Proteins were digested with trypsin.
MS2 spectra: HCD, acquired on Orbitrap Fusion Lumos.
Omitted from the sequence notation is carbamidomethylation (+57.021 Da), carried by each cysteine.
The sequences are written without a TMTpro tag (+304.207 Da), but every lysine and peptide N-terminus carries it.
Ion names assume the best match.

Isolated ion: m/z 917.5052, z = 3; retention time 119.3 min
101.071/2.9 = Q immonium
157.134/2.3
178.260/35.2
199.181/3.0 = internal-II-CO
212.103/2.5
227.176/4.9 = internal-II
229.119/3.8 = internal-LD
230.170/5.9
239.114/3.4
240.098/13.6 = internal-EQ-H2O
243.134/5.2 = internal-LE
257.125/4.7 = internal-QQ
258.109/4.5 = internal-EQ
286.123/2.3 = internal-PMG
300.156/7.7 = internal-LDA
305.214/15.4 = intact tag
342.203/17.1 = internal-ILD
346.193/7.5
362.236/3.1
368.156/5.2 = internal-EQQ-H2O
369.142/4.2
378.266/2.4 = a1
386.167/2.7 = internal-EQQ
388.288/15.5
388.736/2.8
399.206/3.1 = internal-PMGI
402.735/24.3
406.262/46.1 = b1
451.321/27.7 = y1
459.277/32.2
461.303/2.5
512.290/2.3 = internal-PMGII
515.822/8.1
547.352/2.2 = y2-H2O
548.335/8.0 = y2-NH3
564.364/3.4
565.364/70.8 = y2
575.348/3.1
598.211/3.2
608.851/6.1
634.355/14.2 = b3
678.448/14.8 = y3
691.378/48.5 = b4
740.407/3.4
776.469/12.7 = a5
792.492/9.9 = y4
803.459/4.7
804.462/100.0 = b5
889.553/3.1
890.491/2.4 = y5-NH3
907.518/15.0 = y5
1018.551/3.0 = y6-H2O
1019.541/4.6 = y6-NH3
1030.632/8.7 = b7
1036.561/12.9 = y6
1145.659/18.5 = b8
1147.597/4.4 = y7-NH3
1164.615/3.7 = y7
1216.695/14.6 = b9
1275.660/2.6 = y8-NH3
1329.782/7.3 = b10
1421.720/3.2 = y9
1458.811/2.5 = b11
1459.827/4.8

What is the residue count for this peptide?
Residues: 19.

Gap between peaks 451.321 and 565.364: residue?
It works out to 114.043, which fits asparagine (N) (residue mass 114.043).

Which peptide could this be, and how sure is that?
#1 TPMGIILDALEQQEDNINK (99%)